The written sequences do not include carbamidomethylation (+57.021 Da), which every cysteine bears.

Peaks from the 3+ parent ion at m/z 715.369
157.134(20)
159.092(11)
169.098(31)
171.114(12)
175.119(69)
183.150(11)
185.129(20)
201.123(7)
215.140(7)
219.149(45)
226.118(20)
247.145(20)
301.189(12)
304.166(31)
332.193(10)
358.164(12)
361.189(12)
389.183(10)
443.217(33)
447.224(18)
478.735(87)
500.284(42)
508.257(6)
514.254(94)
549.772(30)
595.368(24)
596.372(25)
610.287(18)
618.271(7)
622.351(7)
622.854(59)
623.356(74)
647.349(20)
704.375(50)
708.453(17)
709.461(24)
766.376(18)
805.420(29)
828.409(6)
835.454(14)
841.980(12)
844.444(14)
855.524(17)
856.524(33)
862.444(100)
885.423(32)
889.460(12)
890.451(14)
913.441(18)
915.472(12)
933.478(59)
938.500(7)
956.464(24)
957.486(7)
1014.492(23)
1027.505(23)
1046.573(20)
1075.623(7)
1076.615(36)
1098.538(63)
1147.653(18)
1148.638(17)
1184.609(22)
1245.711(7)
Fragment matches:
175.119 y1
500.284 y4
647.349 y5
704.375 y6
805.420 y7
862.444 y8
933.478 y9
1046.573 y10
618.271 b5
358.164 b6++
828.409 b7
885.423 b8
443.217 b8++
956.464 b9
478.735 b9++
1027.505 b10
514.254 b10++
1098.538 b11
549.772 b11++
915.472 y9-H2O
157.134 internal-AL-CO
171.114 internal-LG
185.129 internal-AL
Possible identities:
1. RMNESPLGAAALAGTGFPIDR: 99%
PTMs: none
Chemical formula: C92H150N28O29S
Bond coverage: 14 of 20
Protein's organism: Paracoccus denitrificans
Neutral mass: 2143.085 Da
Order not shown by the fragments: R1-S5, P18-D20

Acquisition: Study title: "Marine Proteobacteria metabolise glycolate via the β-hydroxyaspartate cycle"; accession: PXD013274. Source organism: Paracoccus denitrificans PD1222. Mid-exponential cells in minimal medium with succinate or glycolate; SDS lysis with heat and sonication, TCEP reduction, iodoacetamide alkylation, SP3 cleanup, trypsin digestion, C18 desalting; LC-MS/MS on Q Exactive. Recorded for this sample: strain: PD1222; material: cells; time: mid-exponential phase; extract: SDS lysate, tryptic peptides (SP3). Enzyme used for proteolysis: trypsin. The instrument in this experiment was Q Exactive.